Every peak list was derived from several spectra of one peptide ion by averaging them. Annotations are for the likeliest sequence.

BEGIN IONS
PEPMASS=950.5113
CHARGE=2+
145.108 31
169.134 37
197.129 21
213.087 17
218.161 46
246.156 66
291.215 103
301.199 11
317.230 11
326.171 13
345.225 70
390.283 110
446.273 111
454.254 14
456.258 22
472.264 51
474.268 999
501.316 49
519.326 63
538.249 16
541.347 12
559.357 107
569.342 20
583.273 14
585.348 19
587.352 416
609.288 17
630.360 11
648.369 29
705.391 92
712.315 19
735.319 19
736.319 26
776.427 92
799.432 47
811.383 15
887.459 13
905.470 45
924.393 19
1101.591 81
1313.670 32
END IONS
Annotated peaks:
ion	m/z
y1+ +K(itraq4)	291.215
y2+ +V	390.283
y3+ +E	519.326
y4+ +E	648.369
y5+ +G	705.391
y6+ +A	776.427
y7+ +E	905.470
y9+ +PV	1101.591
y11+ +PD	1313.670
b1+ +(itraq4)-T	246.156
b2+ +V	345.225
b3+ +E	474.268
b4+ +I	587.352
b6+ +PD	799.432
y3-H2O+	501.316
y4-H2O+	630.360
y7-H2O+	887.459
b3-H2O+	456.258
b4-H2O+	569.342
a1+	218.161
a2+	317.230
a3+	446.273
a4+	559.357
PV-CO internal	169.134
PV internal	197.129
PD internal	213.087
IPD internal	326.171
PDPVE internal	538.249
PVEAGE internal	583.273
PDPVEA internal	609.288
whole tag	145.108
Proposed sequence: (itraq4)-TVEIPDPVEAGEEVK(itraq4)
Probability: 0.99
Modified residues: an iTRAQ 4-plex tag on the N-terminus and an iTRAQ 4-plex tag on K15; Chemical formula: C78[13C]6H138N18[15N]2O29; Calculated mass: 1899.0081 Da; Bonds covered: 12 of 14; Order not shown by the fragments: P5-D6, P7-V8

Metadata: Source organism: Plasmodium falciparum. Fragmentation = HCD.